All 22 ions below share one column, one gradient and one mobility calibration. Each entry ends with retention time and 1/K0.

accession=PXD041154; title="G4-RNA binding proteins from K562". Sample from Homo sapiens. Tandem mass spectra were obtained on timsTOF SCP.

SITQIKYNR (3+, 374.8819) RT 13.7 min; 1/K0 = 0.713
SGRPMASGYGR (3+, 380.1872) RT 9.2 min; 1/K0 = 0.701
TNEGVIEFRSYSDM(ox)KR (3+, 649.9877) RT 18.7 min; 1/K0 = 0.879
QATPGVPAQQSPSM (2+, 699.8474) RT 19.3 min; 1/K0 = 0.959
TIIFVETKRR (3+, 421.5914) RT 15.7 min; 1/K0 = 0.708
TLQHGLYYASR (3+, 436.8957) RT 16.1 min; 1/K0 = 0.744
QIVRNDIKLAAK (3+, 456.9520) RT 13.9 min; 1/K0 = 0.741
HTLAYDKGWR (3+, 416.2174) RT 14.8 min; 1/K0 = 0.745
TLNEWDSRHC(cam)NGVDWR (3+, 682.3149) RT 20.7 min; 1/K0 = 0.874
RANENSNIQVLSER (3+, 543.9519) RT 16.1 min; 1/K0 = 0.779
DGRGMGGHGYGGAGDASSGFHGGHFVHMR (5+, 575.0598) RT 16.0 min; 1/K0 = 0.890
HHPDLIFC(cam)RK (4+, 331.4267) RT 13.5 min; 1/K0 = 0.663
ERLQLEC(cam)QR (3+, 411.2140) RT 13.5 min; 1/K0 = 0.708
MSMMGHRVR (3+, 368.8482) RT 11.9 min; 1/K0 = 0.689
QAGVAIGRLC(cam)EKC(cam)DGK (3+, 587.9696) RT 14.5 min; 1/K0 = 0.824
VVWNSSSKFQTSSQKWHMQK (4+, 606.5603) RT 18.7 min; 1/K0 = 0.828
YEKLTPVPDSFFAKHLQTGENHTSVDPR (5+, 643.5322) RT 23.9 min; 1/K0 = 0.966
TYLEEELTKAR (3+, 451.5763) RT 22.6 min; 1/K0 = 0.774
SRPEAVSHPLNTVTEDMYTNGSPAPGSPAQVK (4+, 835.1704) RT 22.3 min; 1/K0 = 1.043
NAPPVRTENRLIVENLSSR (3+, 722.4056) RT 20.1 min; 1/K0 = 0.904
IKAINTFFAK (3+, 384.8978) RT 23.9 min; 1/K0 = 0.754
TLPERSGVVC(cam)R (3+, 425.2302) RT 11.7 min; 1/K0 = 0.715